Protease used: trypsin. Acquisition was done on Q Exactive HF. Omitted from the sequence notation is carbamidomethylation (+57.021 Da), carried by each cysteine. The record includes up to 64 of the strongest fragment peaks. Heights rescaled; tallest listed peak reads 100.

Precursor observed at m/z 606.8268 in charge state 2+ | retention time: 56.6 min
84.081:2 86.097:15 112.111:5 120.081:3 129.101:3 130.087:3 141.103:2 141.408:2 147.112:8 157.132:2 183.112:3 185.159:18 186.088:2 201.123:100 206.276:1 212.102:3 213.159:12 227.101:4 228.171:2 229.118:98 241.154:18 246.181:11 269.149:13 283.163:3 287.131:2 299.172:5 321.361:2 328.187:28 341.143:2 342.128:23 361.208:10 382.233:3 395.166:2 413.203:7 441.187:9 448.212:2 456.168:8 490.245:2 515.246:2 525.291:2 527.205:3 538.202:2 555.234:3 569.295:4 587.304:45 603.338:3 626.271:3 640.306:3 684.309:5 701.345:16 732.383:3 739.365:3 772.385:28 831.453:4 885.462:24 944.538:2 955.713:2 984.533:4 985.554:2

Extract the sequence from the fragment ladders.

The 2+ precursor ion, m/z 606.8268, has neutral mass 1211.639 Da.

y series, read from the C-terminus, beginning at water plus a proton (19.018):
y1 147.112: +128.094 = K
y2 246.181: +99.069 = V
y3 361.208: +115.027 = D
y4 490.245: +129.037 = E
y5 587.304: +97.059 = P
y6 701.345: +114.041 = N
y7 772.385: +71.040 = A
y8 885.462: +113.077 = L/I
y9 984.533: +99.071 = V
From the last y ion to the whole peptide (MH+): 228.11 = a gap (could be D + L/I, or E + V, in either order)

The b series goes from the N-terminus, and its starting value is a proton (1.007):
b2 229.118: +228.111 = a gap (could be D + L/I, or E + V, or M + P, in either order)
b3 328.187: +99.069 = V

From these steps alone: [gap 228.111]VLANPEDVK. L stands for leucine or isoleucine, which have the same mass.

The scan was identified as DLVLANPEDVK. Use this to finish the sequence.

DL weighs 228.111, for the gap of 228.111.
Total: 1211.640 Da calculated, 1211.639 Da from the precursor.

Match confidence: 99%
Peak identities:
m/z 147.11: y1
m/z 246.18: y2
m/z 361.21: y3
m/z 490.25: y4
m/z 587.30: y5
m/z 701.35: y6
m/z 772.39: y7
m/z 885.46: y8
m/z 984.53: y9
m/z 229.12: b2
m/z 328.19: b3
m/z 129.10: y1-H2O
m/z 130.09: y1-NH3
m/z 228.17: y2-H2O
m/z 569.30: y5-H2O
m/z 201.12: a2
m/z 186.09: int AN
m/z 212.10: int NP
m/z 213.16: int LV
m/z 227.10: int PE
m/z 299.17: int LAN
m/z 341.14: int NPE
m/z 342.13: int PED
m/z 84.08: imm K-NH3
m/z 86.10: imm L/I